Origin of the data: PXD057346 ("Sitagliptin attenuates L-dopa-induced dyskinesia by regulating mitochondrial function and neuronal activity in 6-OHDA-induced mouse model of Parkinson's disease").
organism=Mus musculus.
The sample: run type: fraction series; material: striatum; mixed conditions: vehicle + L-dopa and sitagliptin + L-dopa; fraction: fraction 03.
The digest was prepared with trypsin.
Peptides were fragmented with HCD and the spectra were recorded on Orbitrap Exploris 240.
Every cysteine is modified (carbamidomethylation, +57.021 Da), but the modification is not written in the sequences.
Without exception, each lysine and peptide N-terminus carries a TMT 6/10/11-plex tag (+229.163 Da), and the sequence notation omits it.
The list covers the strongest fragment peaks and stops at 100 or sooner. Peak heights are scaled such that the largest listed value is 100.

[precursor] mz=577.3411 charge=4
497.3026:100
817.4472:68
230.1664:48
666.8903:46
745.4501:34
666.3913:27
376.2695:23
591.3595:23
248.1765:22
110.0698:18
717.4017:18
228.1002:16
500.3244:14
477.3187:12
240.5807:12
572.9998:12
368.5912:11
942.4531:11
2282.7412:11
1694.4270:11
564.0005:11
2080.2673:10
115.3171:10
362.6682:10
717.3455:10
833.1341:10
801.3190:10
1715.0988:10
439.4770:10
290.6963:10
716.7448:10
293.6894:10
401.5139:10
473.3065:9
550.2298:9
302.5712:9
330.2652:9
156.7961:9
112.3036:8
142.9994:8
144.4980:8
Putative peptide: WKKPFDPENTK
Reliability: high, 90%
Modifications: only the fixed ones | Formula: C97[13C]16H176N20[15N]4O26 | Calculated monoisotopic mass: 2305.3606 Da | Precursor error: -10.9 ppm | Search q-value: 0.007 | Order taken from the database: W1-D6, P7-E8
Ion assignments: 376.2695: y1; 477.3187: y2; 591.3595: y3; 817.4472: y5; 745.4501: b6++; 497.3026: b6+++; 717.4017: int(KPFD); 230.1664: cleaved tag